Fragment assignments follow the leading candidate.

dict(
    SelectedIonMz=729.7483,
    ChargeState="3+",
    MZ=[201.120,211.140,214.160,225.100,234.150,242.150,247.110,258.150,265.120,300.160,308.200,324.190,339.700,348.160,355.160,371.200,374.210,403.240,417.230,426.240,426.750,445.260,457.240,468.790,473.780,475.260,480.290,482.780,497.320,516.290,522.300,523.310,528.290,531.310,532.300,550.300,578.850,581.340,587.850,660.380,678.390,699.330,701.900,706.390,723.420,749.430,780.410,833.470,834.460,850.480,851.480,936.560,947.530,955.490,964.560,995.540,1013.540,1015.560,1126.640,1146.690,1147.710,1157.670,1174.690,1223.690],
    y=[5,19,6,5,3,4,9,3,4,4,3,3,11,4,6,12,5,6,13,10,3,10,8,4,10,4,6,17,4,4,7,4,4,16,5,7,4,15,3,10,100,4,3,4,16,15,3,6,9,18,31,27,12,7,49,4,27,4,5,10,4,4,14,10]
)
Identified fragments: 225.100 is int HS | 242.150 is b2 | 247.110 is int YT-H2O | 265.120 is int YT | 324.190 is b3-NH3 | 339.700 is y6++ | 355.160 is int PEQ | 371.200 is y3 | 374.210 is int PIY | 417.230 is b7-H2O++ | 426.240 is b7++ | 473.780 is b8-H2O++ | 480.290 is b4-NH3 | 482.780 is b8++ | 497.320 is b4 | 522.300 is b9-H2O++ | 531.310 is b9++ | 578.850 is b10-H2O++ | 581.340 is y5 | 587.850 is b10++ | 660.380 is y6-H2O | 678.390 is y6 | 706.390 is b6-NH3 | 723.420 is b6 | 749.430 is y7 | 833.470 is b7-H2O | 834.460 is b7-NH3 | 850.480 is y8 | 851.480 is b7 | 936.560 is a8 | 947.530 is b8-NH3 | 964.560 is b8 | 995.540 is y9-H2O | 1013.540 is y9 | 1126.640 is y10 | 1157.670 is b10-NH3 | 1174.690 is b10 | 1223.690 is y11
Candidates:
- QLVRPEQLPIYTAPPLHSK 99%
Mods: none
Monoisotopic mass: 2186.2212 Da
Share of listed intensity explained: 79%
Stretches of unproven order: Q1-L2, V3-R4, P5-E6, P15-L16, H17-K19

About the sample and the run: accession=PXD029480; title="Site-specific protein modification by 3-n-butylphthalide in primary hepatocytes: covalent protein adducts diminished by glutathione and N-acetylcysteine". The sample analysed here came from Rattus norvegicus. The study compares the hepatotoxicity of 3-n-butylphthalide and its major metabolites in primary human and rat hepatocytes, and maps covalent protein adducts formed by the reactive metabolite 3-OH-NBP. It also tests whether glutathione or N-acetylcysteine reduces these adducts. The single deposited run appears to be a control sample from rat hepatocytes. Digestion enzyme: trypsin. Source instrument: Q Exactive HF-X.